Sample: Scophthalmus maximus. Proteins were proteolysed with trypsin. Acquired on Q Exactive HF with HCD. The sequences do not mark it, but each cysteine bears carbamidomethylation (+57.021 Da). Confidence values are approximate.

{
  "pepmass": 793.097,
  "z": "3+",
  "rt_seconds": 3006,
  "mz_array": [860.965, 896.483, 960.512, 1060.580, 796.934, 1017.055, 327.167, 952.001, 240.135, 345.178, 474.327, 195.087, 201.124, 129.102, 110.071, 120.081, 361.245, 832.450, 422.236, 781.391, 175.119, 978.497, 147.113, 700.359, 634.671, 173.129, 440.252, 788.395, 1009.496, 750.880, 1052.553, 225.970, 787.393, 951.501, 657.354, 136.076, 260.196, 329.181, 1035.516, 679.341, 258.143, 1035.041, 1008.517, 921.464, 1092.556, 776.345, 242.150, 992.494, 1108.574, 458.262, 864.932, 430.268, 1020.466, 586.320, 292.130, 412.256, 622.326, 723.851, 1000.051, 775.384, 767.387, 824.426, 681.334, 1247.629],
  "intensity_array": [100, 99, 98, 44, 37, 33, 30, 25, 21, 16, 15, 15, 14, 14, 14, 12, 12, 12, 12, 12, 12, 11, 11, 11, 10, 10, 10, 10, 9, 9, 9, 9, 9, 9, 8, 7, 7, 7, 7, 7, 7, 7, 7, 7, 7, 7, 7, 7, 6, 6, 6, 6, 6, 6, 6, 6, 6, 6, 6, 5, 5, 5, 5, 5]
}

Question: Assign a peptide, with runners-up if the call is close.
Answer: GSLSLQAGAPRPEENPALDITLK
Confidence in the match: 99%

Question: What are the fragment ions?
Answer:
129.102 y1-H2O
147.113 y1
173.129 internal SL-CO
201.124 internal SL
240.135 b3-H2O
242.150 internal LQ
258.143 b3
260.196 y2
327.167 b4-H2O
329.181 internal SLQ
345.178 b4
361.245 y3
430.268 a5
440.252 b5-H2O
458.262 b5
474.327 y4
586.320 b6
657.354 b7
796.934 y14^2
832.450 y15^2
860.965 y16^2
896.483 y17^2
951.501 y18-H2O^2
952.001 y18-NH3^2
960.512 y18^2
1017.055 y19^2
1060.580 y20^2
1247.629 b13-NH3

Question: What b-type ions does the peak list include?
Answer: b3, b4, b5, b6 and b7.

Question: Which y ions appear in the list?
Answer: y1, y2, y3, y4, y14, y15, y16, y17, y18, y19 and y20.

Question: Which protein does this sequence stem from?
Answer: AP-3 complex subunit mu-1 (AP3M1, A0A8D2ZVY3), residues 356 to 378.

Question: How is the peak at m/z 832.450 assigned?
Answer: At m/z 832.450 the ion is y15^2, which denotes the last 15 residues (APRPEENPALDITLK), charge 2+.